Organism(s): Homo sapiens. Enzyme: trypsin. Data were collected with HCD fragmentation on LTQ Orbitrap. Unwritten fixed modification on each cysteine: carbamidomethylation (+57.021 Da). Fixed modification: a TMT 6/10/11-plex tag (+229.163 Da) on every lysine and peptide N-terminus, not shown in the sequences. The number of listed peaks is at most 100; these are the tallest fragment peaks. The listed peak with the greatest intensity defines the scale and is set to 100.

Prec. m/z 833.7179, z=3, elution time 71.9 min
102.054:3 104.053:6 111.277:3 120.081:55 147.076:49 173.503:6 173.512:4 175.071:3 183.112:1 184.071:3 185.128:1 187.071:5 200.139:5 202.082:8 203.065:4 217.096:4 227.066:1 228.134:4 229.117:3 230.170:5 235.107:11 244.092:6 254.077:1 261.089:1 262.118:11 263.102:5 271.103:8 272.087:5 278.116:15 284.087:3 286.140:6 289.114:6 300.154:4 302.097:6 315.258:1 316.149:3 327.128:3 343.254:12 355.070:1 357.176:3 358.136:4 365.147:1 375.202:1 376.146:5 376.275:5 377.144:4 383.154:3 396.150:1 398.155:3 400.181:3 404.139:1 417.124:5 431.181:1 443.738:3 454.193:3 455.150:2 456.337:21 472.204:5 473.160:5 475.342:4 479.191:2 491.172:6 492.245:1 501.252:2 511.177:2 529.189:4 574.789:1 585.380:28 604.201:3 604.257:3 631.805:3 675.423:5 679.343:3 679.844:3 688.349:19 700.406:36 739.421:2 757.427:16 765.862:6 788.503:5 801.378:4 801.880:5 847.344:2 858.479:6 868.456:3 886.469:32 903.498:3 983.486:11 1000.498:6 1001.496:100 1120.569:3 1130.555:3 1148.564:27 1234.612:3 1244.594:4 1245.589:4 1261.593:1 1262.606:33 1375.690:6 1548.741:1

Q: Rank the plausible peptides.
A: LLEDGEDFNLGDALDSSNSMQ
ID confidence: near certain, 99%
Alternatives: none close

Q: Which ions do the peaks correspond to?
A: 147.076 y1, 278.116 y2, 365.147 y3, 479.191 y4, 343.254 b1, 456.337 b2, 585.380 b3, 700.406 b4, 757.427 b5, 886.469 b6, 1001.496 b7, 1148.564 b8, 1262.606 b9, 1375.690 b10, 261.089 y2-17, 739.421 b5-18, 868.456 b6-18, 983.486 b7-18, 1130.555 b8-18, 1244.594 b9-18, 1245.589 b9-17, 315.258 a1, 858.479 a6, 1120.569 a8, 1234.612 a9, 175.071 SS internal, 184.071 SN-18 internal, 185.128 AL internal, 187.071 GE internal, 200.139 NL-28 internal, 202.082 SN internal, 203.065 DS internal, 228.134 NL internal, 229.117 LD internal, 235.107 DF-28 internal, 244.092 GDA internal, 262.118 FN internal, 263.102 DF internal, 271.103 SSN-18 internal, 284.087 EDG-18 internal, 286.140 LGD internal, 289.114 SSN internal, 300.154 DAL internal, 302.097 EDG internal, 316.149 LDS internal, 357.176 LGDA internal, 375.202 FNL internal, 376.146 SSNS internal, 377.144 DFN internal, 400.181 NLGD internal, 404.139 DSSN internal, 417.124 DGED internal, 102.054 immonium E, 104.053 immonium M, 120.081 immonium F, 230.170 whole tag